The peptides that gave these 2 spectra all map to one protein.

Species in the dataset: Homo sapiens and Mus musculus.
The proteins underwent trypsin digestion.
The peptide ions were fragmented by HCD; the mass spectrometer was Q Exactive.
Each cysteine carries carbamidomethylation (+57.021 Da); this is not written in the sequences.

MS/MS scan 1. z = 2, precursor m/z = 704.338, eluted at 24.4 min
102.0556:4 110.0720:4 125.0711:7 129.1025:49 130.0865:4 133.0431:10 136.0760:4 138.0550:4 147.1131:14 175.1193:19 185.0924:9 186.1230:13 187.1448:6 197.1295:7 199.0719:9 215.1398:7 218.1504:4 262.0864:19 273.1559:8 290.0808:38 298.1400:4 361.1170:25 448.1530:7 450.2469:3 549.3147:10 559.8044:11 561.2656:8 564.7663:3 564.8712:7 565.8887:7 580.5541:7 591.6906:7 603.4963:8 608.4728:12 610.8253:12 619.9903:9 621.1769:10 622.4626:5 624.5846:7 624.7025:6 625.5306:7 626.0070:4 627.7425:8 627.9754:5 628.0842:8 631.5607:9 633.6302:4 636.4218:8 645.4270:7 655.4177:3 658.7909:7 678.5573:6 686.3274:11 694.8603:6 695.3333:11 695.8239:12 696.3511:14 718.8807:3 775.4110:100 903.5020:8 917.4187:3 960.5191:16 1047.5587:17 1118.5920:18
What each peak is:
175.1193,y1
450.2469,y3
549.3147,y4
775.4110,y6
903.5020,y7
960.5191,y8
1047.5587,y9
1118.5920,y10
559.8044,y10++
290.0808,b2
361.1170,b3
448.1530,b4
133.0431,a1
262.0864,a2
695.3333,prec-H2O++
695.8239,prec-NH3++
186.1230,int(GK)
273.1559,int(SGK)
102.0556,imm E
Ranking:
1. CEASGKPEVQFR [confident]

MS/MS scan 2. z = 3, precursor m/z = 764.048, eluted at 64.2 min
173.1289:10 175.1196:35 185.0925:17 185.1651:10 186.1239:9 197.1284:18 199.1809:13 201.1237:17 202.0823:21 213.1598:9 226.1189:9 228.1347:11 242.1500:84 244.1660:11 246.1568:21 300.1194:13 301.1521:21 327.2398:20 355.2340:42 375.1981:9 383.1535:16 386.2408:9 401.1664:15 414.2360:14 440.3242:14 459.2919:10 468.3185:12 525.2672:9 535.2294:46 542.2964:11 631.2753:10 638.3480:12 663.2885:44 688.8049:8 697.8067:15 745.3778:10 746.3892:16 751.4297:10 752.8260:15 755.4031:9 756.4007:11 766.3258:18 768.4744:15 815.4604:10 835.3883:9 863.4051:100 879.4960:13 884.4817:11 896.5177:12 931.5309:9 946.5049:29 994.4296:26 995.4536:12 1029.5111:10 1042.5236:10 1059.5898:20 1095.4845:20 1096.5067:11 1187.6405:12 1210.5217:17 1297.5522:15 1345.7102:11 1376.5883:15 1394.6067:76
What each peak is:
175.1196,y1
246.1568,y2
375.1981,y3
535.2294,y4
663.2885,y5
863.4051,y7
1095.4845,y9
1210.5217,y10
1297.5522,y11
1394.6067,y12
697.8067,y12++
242.1500,b3
355.2340,b4
468.3185,b5
896.5177,b9
1376.5883,y12-H2O
688.8049,y12-H2O++
752.8260,y13-H2O++
751.4297,b8-NH3
879.4960,b9-NH3
327.2398,a4
440.3242,a5
173.1289,int(LS-CO)
185.0925,int(PS)
201.1237,int(LS)
202.0823,int(SN)
226.1189,int(QP)
228.1347,int(VQ)
300.1194,int(PSD)
301.1521,int(SNV)
401.1664,int(PSDT)
414.2360,int(LSNV)
631.2753,int(PSDTMV)
Ranking:
1. GALILSNVQPSDTMVTQCEAR [confident]

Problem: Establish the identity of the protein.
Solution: Neural cell adhesion molecule L1 (L1CAM, P32004, Homo sapiens).

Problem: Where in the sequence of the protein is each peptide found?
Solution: CEASGKPEVQFR (57-68), GALILSNVQPSDTMVTQCEAR (387-407).

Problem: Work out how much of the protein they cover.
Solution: Out of 1257 residues, 33; that is 3%.